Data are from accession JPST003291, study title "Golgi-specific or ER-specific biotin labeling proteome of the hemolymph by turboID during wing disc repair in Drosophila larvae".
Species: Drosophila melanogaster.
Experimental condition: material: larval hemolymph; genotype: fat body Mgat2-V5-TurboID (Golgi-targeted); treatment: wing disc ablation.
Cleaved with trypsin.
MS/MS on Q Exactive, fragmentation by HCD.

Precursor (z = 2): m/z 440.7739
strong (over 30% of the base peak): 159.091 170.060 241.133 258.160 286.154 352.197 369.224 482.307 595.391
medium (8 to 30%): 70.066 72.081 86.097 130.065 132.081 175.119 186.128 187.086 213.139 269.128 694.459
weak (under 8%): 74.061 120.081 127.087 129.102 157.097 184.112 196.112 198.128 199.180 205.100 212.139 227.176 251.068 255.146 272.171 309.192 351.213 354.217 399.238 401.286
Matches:
- WVLLPPR (confidence 99%)
Formula: C44H69N11O8
Share of listed intensity explained: 66%
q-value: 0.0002
Neutral mass: 879.533 Da
Fragment ions:
m/z 175.119: y1
m/z 272.171: y2
m/z 369.224: y3
m/z 482.307: y4
m/z 595.391: y5
m/z 694.459: y6
m/z 286.154: b2
m/z 399.238: b3
m/z 255.146: y2-NH3
m/z 351.213: y3-H2O
m/z 352.197: y3-NH3
m/z 258.160: a2
m/z 199.180: int(LL-CO)
m/z 227.176: int(LL)
m/z 70.066: immonium P
m/z 72.081: immonium V
m/z 86.097: immonium L/I
m/z 159.091: immonium W